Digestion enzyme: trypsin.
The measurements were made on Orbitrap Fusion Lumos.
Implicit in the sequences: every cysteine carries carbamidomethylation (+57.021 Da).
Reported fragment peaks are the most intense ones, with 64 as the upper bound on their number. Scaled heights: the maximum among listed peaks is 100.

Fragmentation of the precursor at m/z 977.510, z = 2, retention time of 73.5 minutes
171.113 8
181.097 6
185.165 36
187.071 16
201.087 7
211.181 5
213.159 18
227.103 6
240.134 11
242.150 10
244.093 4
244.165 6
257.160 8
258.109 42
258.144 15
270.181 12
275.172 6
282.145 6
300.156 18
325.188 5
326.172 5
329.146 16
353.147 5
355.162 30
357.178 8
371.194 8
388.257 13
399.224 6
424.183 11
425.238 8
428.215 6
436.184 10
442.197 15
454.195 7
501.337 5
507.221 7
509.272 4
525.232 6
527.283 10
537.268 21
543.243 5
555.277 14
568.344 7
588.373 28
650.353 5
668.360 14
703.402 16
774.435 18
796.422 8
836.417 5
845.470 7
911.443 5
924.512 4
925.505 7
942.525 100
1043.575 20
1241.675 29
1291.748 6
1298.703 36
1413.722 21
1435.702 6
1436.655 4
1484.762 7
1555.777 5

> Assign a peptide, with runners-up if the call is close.
VIGEAAN[Deamidated]GPTTPAADSILQK (confidence 99%)

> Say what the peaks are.
  171.113 int(IG)
  185.165 a2
  187.071 int(GE)
  201.087 int(EA)
  213.159 b2
  240.134 int(PAA)
  242.150 int(LQ)
  244.093 int(AN[Deamidated]G)
  257.160 y2-18
  258.109 int(GEA)
  258.144 y2-17
  270.181 b3
  275.172 y2
  282.145 int(IGE-18)
  300.156 int(IGE)
  329.146 int(GEAA)
  355.162 int(PAAD)
  357.178 int(GPTT)
  371.194 int(IGEA)
  388.257 y3
  399.224 b4
  442.197 int(PAADS)
  501.337 y4
  555.277 int(PAADSI)
  588.373 y5
  703.402 y6
  774.435 y7
  845.470 y8
  911.443 b10
  924.512 y9-18
  925.505 y9-17
  942.525 y9
  1043.575 y10
  1241.675 y12
  1298.703 y13
  1413.722 y14
  1436.655 b16-17
  1484.762 y15

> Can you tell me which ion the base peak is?
You are looking at y9 at m/z 942.525, which corresponds to the last 9 residues (PAADSILQK), charge 1+.

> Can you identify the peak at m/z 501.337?
At m/z 501.337 the ion is y4, which denotes the last 4 residues (ILQK), charge 1+.